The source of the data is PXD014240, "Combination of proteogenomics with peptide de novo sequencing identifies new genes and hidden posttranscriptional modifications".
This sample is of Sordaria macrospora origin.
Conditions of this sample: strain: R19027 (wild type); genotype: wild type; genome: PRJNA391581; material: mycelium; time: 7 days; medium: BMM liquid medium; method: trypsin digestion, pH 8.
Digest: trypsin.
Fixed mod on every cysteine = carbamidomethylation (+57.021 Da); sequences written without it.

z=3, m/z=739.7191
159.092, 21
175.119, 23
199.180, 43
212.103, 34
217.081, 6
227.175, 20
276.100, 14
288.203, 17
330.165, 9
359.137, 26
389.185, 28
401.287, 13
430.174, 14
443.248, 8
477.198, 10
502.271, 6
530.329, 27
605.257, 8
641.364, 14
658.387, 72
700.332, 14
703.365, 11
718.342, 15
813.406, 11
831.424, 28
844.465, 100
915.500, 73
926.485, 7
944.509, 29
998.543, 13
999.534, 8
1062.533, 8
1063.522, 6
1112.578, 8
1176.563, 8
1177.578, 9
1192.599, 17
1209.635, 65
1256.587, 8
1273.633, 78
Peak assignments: y1 (175.119) | y2 (288.203) | y3 (401.287) | y4 (530.329) | y5 (658.387) | y6 (844.465) | y7 (915.500) | y8 (1062.533) | y9 (1176.563) | y10 (1273.633) | b2 (227.175) | b4 (443.248) | b6 (703.365) | b7 (831.424) | b8 (944.509) | y5-NH3 (641.364) | y8-CH4SO (998.543) | y9-CH4SO (1112.578) | y10-CH4SO (1209.635) | b7-H2O (813.406) | b8-H2O (926.485) | a2 (199.180) | int. PN (212.103) | int. SE (217.081) | int. M[+15.9949]Q (276.100) | int. LSE (330.165) | int. PNM[+15.9949] (359.137) | int. LM[+15.9949]Q (389.185) | int. PNM[+15.9949]A (430.174) | int. SELM[+15.9949] (477.198) | int. LM[+15.9949]QI (502.271) | Imm-W (159.092)
Candidate: LLSELM[+15.9949]QIPNM[+15.9949]AWQEIIR 0.99
Modified residues: oxidation on M6 and oxidation on M11
Elemental formula: C98H161N25O29S2
Theoretical neutral mass: 2216.1333 Da
Precursor error: +1.0 ppm
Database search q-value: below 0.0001
Protein match: Importin N-terminal domain-containing protein (SMACR_02502, A0A8S8ZG42)
Protein's organism: Sordaria macrospora
Stretches of unproven order: S3-E4, L5-M6